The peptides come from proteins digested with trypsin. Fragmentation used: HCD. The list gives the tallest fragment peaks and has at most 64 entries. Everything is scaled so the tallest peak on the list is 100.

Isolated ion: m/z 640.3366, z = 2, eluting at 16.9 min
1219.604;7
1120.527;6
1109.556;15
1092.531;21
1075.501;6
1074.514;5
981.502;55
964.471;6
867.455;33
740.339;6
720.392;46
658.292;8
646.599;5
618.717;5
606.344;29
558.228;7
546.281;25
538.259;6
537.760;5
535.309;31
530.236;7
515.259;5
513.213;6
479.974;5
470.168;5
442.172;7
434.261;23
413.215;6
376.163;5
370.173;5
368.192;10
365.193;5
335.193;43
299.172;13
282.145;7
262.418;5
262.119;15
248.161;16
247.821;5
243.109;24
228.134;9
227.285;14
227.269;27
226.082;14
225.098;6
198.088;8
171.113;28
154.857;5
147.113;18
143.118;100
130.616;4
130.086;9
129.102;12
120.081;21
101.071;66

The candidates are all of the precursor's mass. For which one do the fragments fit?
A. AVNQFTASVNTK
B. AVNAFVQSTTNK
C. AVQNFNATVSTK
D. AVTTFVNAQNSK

Option C.

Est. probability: 99%
Marked peaks: 147.113 is y1+, 248.161 is y2+, 335.193 is y3+, 434.261 is y4+, 535.309 is y5+, 606.344 is y6+, 720.392 is y7+, 867.455 is y8+, 981.502 is y9+, 1109.556 is y10+, 171.113 is b2+, 299.172 is b3+, 413.215 is b4+, 129.102 is y1-H2O+, 130.086 is y1-NH3+, 964.471 is y9-NH3+, 1092.531 is y10-NH3+, 546.281 is y10-H2O++, 282.145 is b3-NH3+, 143.118 is a2+, 228.134 is internal VQ, 243.109 is internal QN, 262.119 is internal NF, 376.163 is internal NFN, 101.071 is Q immonium, 120.081 is F immonium